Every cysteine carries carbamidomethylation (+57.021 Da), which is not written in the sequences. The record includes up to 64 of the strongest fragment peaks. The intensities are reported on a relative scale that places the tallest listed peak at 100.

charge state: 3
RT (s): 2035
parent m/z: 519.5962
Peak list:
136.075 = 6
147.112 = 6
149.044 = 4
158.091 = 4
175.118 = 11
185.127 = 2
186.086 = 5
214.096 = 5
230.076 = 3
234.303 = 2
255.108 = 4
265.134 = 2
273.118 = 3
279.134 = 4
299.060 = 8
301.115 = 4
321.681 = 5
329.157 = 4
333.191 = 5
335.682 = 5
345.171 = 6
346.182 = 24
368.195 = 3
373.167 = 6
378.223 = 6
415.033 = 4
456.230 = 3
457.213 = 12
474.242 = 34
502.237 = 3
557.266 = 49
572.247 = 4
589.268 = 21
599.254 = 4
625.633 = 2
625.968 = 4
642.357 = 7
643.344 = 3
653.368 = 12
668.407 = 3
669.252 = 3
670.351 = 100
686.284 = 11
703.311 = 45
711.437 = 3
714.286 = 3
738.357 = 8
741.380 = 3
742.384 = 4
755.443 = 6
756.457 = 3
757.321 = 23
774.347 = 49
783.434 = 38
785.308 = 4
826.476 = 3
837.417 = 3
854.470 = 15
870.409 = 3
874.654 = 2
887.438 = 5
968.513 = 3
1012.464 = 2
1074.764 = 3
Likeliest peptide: N[Deamidated]GRVEIIANDQGNR
Certainty: 0.95
Could also be: -
Mods: deamidation on N1
Theoretical neutral mass: 1555.7703 Da
Cleavages seen: 9 of 13
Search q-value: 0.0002
Protein match: Endoplasmic reticulum chaperone BiP (HSPA5, P11021)
Position in protein: 47-60
Observed mass: 1555.767 Da
Explained peaks: y1-NH3+ at 158.09, y1+ at 175.12, int. IA at 185.13, int. AN at 186.09, int. ND at 230.08, b5++ at 279.13, int. AND at 301.12, b3+ at 329.16, b6++ at 335.68, y3+ at 346.18, y4-H2O+ at 456.23, y4-NH3+ at 457.21, y4+ at 474.24, b5+ at 557.27, y5-NH3+ at 572.25, y5+ at 589.27, a6+ at 642.36, b6+ at 670.35, y6-NH3+ at 686.28, y6+ at 703.31, a7+ at 755.44, y7-NH3+ at 757.32, y7+ at 774.35, b7+ at 783.43, a8+ at 826.48, b8+ at 854.47, y8-NH3+ at 870.41, y8+ at 887.44, b9+ at 968.51

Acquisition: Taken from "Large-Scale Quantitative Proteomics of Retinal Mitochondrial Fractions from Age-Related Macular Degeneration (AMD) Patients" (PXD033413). Organism of origin: Homo sapiens. The sample: material: retinal pigment epithelium, organelle-enriched fraction; clinical group: no AMD (Minnesota Grading System stage 1). Protease used: trypsin. What were the spectra measured on? Orbitrap Fusion Lumos.